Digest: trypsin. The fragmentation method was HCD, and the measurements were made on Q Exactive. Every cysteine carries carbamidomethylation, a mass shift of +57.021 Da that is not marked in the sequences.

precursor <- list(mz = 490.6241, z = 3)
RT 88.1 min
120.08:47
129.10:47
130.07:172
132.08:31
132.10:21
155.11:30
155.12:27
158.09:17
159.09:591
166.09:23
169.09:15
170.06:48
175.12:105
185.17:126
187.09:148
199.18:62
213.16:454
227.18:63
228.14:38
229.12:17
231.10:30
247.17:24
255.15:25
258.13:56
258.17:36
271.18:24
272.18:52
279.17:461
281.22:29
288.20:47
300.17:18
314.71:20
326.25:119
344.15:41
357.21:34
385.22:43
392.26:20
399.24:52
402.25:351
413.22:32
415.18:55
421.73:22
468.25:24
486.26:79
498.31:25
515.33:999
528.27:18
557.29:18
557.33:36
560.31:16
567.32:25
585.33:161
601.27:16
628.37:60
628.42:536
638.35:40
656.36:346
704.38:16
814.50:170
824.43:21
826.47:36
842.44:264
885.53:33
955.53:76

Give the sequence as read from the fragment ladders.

A neutral mass of 1468.850 Da follows from the precursor at m/z 490.6241 with charge 3+.

Series: y; read from: C-terminus; start: water plus a proton (19.018):
y1 175.12: +156.10 = R
y2 288.20: +113.08 = L/I
y3 402.25: +114.05 = N
y4 515.33: +113.08 = L/I
y5 628.42: +113.09 = L/I
y6 814.50: +186.08 = W
y7 885.53: +71.03 = A
Gap between the last y ion and the whole peptide (MH+): 584.33 = a stretch of undetermined residues

Stepping through the b ions from the N-terminus, beginning from a proton (1.007):
b(n) 357.21: +356.20 = a stretch of undetermined residues
b(n) 486.26: +129.05 = E
b(n) 585.33: +99.07 = V
b(n) 656.36: +71.03 = A
b(n) 842.44: +186.08 = W
b(n) 955.53: +113.09 = L/I

Together the steps give {356.20}EVAWLLNLR, with each open stretch written as its mass. Leu and Ile weigh the same, so both are written L.

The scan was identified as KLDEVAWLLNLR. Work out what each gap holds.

Gap 356.20 -> KLD (356.206)
Its calculated mass is 1468.840 Da, and the precursor gives 1468.850.

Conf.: 99%
Matched peaks: y1-NH3 = 158.09; immonium W = 159.09; y1 = 175.12; int. LL-CO = 199.18; int. LL = 227.18; int. LN = 228.14; int. LD = 229.12; int. AW = 258.13; y4(2+) = 258.17; y2-NH3 = 271.18; int. WL-CO = 272.18; y2 = 288.20; int. WL = 300.17; y5(2+) = 314.71; int. DEV = 344.15; b3 = 357.21; y3-NH3 = 385.22; y6-NH3(2+) = 399.24; y3 = 402.25; b7-NH3(2+) = 413.22; int. DEVA = 415.18; b7(2+) = 421.73; b4-H2O = 468.25; b4 = 486.26; y4-NH3 = 498.31; y4 = 515.33; y9(2+) = 557.33; b5-H2O = 567.32; b5 = 585.33; a6 = 628.37; y5 = 628.42; b6-H2O = 638.35; b6 = 656.36; y6 = 814.50; b7-H2O = 824.43; b7 = 842.44; y7 = 885.53; b8 = 955.53